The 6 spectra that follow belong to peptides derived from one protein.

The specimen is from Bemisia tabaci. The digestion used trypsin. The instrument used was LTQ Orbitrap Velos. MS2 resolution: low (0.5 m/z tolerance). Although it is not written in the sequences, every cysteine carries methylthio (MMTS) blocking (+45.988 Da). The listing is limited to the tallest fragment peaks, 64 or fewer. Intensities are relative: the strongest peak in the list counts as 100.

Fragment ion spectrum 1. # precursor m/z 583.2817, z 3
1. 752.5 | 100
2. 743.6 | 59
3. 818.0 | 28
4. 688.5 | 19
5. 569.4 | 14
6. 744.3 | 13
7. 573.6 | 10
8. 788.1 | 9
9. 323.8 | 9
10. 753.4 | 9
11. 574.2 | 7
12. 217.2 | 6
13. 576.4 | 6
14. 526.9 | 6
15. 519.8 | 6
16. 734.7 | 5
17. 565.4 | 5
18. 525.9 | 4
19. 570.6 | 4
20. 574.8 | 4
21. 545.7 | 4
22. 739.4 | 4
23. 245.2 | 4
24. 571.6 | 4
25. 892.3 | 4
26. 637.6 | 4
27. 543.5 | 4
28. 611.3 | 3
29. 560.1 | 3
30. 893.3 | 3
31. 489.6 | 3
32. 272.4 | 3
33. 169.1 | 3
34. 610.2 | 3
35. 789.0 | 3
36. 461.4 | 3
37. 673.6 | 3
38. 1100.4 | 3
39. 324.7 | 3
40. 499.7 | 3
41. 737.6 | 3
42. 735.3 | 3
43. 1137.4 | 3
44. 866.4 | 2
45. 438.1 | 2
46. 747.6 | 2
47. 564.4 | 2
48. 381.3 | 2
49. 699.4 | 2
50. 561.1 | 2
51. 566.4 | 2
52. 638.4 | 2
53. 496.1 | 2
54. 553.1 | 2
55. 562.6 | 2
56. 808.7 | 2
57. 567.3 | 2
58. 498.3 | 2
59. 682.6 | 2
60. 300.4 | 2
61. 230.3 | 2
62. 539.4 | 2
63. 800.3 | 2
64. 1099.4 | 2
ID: LMQTHPETAEQTYAK
Posterior probability: 0.99
Lower-ranked matches: nothing close
Assigned peaks: 217.2: a2, 245.2: b2, 381.3: y3, 569.4: y10²⁺, 610.2: y5, 611.3: b5, 688.5: y12²⁺, 739.4: y6, 743.6: y13-H2O²⁺, 752.5: y13²⁺, 818.0: y14²⁺

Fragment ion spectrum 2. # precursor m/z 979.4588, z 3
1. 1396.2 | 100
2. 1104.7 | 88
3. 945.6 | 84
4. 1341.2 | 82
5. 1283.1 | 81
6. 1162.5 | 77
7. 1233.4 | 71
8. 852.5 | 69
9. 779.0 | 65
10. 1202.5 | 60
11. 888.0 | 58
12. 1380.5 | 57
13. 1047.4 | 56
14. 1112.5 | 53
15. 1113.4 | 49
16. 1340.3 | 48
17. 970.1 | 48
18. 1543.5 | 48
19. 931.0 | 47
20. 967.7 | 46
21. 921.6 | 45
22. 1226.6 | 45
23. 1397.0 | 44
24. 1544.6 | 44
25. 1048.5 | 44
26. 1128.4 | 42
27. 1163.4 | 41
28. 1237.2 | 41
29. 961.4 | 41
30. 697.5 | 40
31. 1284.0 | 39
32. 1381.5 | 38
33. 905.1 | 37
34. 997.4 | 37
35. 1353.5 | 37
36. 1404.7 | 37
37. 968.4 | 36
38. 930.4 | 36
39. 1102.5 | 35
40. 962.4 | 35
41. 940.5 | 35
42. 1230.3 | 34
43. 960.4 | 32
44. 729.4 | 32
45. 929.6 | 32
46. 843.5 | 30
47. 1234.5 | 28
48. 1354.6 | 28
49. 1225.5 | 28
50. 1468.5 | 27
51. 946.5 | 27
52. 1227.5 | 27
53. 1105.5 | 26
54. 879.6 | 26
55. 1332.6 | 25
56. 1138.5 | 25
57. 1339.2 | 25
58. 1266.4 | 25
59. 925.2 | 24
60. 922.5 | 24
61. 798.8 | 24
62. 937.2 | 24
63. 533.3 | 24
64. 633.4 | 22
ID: KQDLEDSLQAHQYFADANEAESWIK
Posterior probability: 0.99
Lower-ranked matches: nothing close
Assigned peaks: 533.3: y4, 633.4: b11²⁺, 697.5: b12²⁺, 779.0: b13²⁺, 852.5: b14²⁺, 888.0: b15²⁺, 905.1: y15²⁺, 940.5: y16²⁺, 945.6: b16²⁺, 1047.4: y9, 1048.5: y9 iso1, 1102.5: b19²⁺, 1104.7: y19²⁺, 1128.4: b10, 1138.5: b20²⁺, 1162.5: y10, 1163.4: y10 iso1, 1202.5: b21²⁺, 1226.6: y21²⁺, 1233.4: y11, 1234.5: y11 iso1, 1283.1: y22²⁺, 1339.2: b23²⁺, 1380.5: y12, 1381.5: y12 iso1, 1404.7: y24²⁺, 1543.5: y13, 1544.6: y13 iso1

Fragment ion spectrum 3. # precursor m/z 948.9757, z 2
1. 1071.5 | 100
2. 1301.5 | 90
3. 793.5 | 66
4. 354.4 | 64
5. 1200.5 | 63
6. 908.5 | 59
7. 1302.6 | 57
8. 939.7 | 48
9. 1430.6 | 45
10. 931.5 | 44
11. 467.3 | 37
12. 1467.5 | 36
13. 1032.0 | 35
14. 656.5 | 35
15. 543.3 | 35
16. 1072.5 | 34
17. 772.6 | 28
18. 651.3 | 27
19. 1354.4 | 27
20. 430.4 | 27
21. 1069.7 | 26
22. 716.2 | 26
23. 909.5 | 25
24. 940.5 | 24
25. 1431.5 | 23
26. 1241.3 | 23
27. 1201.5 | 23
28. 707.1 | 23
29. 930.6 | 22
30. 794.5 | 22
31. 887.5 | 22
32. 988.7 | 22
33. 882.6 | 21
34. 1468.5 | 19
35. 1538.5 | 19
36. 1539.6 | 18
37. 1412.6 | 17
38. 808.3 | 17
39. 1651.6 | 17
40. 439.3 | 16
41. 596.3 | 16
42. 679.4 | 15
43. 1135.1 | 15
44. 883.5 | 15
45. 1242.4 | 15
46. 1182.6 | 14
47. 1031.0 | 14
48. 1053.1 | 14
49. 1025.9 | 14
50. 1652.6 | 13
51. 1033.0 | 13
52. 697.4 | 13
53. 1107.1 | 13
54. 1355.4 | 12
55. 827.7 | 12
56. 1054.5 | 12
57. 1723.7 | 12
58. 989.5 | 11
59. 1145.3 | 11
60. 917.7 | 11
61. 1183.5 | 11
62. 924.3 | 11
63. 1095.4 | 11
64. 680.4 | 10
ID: [Gln->pyro-Glu]-QNQIETEYDHLLALAR
Posterior probability: 0.99
Lower-ranked matches: nothing close
Assigned peaks: 430.4: y4, 439.3: a4, 467.3: b4, 543.3: y5, 596.3: b5, 651.3: y11²⁺, 656.5: y6, 679.4: b6-H2O, 697.4: b6, 772.6: y13²⁺, 793.5: y7, 794.5: y7 iso1, 808.3: b7-H2O, 908.5: y8, 909.5: y8 iso1, 939.7: p-H2O²⁺, 1054.5: y9-NH3, 1071.5: y9, 1072.5: y9 iso1, 1182.6: y10-H2O, 1183.5: y10-H2O iso1, 1200.5: y10, 1201.5: y10 iso1, 1241.3: b10, 1242.4: b10 iso1, 1301.5: y11, 1302.6: y11 iso1, 1354.4: b11, 1355.4: b11 iso1, 1430.6: y12, 1431.5: y12 iso1, 1467.5: b12, 1468.5: b12 iso1, 1538.5: b13, 1539.6: b13 iso1, 1651.6: b14, 1652.6: b14 iso1

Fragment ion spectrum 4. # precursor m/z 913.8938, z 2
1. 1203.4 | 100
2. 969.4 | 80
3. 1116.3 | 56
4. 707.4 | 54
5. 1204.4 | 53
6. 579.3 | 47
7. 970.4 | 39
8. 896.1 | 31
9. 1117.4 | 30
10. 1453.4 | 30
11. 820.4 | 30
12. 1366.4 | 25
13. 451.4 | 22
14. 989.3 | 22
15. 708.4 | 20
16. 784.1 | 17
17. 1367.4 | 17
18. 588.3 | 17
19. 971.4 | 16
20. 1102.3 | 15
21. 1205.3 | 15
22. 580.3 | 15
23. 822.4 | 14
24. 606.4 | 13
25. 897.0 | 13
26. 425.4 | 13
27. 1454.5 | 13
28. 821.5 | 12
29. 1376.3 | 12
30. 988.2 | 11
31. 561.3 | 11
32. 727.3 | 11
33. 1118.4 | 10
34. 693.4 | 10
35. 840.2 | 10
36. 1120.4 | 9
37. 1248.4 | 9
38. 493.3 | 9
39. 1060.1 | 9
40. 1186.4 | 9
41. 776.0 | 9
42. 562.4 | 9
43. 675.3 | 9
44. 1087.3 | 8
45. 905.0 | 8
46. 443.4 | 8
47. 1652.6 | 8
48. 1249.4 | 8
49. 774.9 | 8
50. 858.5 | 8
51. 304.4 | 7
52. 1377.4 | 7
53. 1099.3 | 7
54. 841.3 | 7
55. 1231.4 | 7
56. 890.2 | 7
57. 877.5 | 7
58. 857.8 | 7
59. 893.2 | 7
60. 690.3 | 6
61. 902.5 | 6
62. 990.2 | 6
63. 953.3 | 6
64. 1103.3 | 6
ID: EMLSYSFCLQQFER
Posterior probability: 0.90
Lower-ranked matches: nothing close
Assigned peaks: 451.4: y3, 561.3: y4-H2O, 579.3: y4, 580.3: y4 iso1, 606.4: b5-H2O, 690.3: y5-NH3, 693.4: b6-H2O, 707.4: y5, 708.4: y5 iso1, 727.3: y11²⁺, 774.9: y12-H2O²⁺, 784.1: y12²⁺, 820.4: y6, 821.5: y6 iso1, 840.2: b7-H2O, 858.5: b7, 905.0: p-H2O²⁺, 969.4: y7, 970.4: y7 iso1, 989.3: b8-H2O, 990.2: b8-H2O iso1, 1099.3: y8-NH3, 1102.3: b9-H2O, 1103.3: b9-H2O iso1, 1116.3: y8, 1117.4: y8 iso1, 1120.4: b9, 1186.4: y9-NH3, 1203.4: y9, 1204.4: y9 iso1, 1231.4: b10-NH3, 1248.4: b10, 1249.4: b10 iso1, 1366.4: y10, 1367.4: y10 iso1, 1376.3: b11, 1377.4: b11 iso1, 1453.4: y11, 1454.5: y11 iso1, 1652.6: b13

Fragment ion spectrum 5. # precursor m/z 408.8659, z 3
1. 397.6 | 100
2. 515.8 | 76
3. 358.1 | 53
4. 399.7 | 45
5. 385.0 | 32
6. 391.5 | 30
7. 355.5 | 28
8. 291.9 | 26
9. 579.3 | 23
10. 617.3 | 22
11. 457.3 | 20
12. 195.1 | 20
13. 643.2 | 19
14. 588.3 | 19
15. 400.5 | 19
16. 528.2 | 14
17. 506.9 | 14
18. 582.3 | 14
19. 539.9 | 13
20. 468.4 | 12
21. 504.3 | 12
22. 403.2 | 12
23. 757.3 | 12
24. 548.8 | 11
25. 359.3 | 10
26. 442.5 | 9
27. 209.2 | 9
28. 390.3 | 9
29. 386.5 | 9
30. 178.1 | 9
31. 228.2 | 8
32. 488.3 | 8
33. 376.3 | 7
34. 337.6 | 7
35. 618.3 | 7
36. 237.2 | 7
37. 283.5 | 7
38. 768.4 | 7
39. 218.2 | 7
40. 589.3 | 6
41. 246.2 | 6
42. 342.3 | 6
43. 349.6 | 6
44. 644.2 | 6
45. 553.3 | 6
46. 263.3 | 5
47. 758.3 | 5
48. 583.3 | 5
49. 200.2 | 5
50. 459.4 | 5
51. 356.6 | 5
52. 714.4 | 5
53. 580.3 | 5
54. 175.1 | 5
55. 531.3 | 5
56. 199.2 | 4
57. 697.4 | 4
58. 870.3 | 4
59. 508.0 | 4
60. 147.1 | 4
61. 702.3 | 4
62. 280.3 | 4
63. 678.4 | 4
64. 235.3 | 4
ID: GHFDADNIHAK
Posterior probability: 0.90
Lower-ranked matches: nothing close
Assigned peaks: 147.1: y1, 178.1: y3²⁺ or b2-NH3, 195.1: b2, 200.2: y2-H2O, 218.2: y2, 291.9: y5²⁺, 342.3: b3, 385.0: y7²⁺, 403.2: p-H2O³⁺, 442.5: y8²⁺, 457.3: b4, 468.4: y4, 504.3: b9²⁺, 506.9: y9-H2O²⁺, 515.8: y9²⁺, 528.2: b5, 539.9: b10²⁺, 582.3: y5, 583.3: y5 iso1, 643.2: b6, 644.2: b6 iso1, 697.4: y6, 757.3: b7, 758.3: b7 iso1, 768.4: y7, 870.3: b8

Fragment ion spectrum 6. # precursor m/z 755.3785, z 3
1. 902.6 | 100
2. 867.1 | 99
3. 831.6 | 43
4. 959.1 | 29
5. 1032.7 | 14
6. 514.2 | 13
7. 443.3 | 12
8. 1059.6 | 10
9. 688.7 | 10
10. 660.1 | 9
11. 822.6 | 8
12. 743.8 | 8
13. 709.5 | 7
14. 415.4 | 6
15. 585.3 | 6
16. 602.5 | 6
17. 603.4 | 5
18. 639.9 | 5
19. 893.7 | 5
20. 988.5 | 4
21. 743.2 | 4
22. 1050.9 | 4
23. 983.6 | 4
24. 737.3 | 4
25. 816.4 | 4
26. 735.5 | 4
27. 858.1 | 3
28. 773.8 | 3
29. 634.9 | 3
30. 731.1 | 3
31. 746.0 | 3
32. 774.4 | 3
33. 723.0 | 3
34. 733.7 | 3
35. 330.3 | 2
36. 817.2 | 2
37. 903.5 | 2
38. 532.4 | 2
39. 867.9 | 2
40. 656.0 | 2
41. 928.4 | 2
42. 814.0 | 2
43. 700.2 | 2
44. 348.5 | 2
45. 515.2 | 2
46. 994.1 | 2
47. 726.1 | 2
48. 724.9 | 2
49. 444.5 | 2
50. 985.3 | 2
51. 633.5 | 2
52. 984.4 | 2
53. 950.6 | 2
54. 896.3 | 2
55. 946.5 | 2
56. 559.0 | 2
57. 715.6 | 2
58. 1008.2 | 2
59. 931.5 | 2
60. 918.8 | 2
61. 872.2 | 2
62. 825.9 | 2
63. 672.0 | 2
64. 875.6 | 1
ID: EAFLAADEVDSKGDNVETLIK
Posterior probability: 0.99
Lower-ranked matches: nothing close
Assigned peaks: 443.3: b4-H2O, 514.2: b5-H2O, 515.2: b5-H2O iso1, 532.4: b5, 602.5: y11²⁺, 660.1: y12²⁺, 688.7: y19³⁺, 709.5: y13²⁺, 816.4: y7, 817.2: y7 iso1, 822.6: b16-H2O²⁺ or y15-H2O²⁺, 831.6: y15²⁺ or b16²⁺, 867.1: y16²⁺, 902.6: y17²⁺, 928.4: b9-H2O, 959.1: y18²⁺, 988.5: y9, 1032.7: y19²⁺

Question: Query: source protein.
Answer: SH3 domain-containing protein (BEMITA_LOCUS3371, A0A9P0CBB6).